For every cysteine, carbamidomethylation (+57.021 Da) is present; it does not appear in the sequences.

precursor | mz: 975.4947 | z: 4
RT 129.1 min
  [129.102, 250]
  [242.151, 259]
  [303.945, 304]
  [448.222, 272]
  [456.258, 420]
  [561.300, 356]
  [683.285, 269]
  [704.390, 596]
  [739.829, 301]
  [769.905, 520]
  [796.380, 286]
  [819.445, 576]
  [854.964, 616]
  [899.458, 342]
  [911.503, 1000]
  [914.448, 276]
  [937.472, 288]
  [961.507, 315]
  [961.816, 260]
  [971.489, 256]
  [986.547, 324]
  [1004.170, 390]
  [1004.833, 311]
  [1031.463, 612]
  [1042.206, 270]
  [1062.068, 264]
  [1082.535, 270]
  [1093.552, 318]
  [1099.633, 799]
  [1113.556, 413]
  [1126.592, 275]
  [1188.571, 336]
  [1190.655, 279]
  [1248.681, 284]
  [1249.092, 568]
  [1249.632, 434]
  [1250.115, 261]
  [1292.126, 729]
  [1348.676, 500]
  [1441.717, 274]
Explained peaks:
  129.102 y1-H2O
  448.222 b4
  456.258 internal RADI
  561.300 b5
  899.458 y23 3+
  1004.170 y26 3+
  1113.556 y29 3+
  1292.126 y22 2+
  1348.676 y23 2+
  1441.717 y25 2+
Peptide call: YGVQLSQIQSVISGFEAQLSDVRADIERQNQEYK (low)
Observed mass: 3897.950 Da

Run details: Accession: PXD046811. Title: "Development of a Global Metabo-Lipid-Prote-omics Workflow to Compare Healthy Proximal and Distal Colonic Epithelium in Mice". Origin (species): Mus musculus. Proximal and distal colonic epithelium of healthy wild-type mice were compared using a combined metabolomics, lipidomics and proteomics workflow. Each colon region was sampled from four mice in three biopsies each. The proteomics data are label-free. Conditions of this sample: genotype: wild type; health: healthy. Cleaved with trypsin. Acquisition details: instrument Q Exactive HF-X, fragmentation HCD.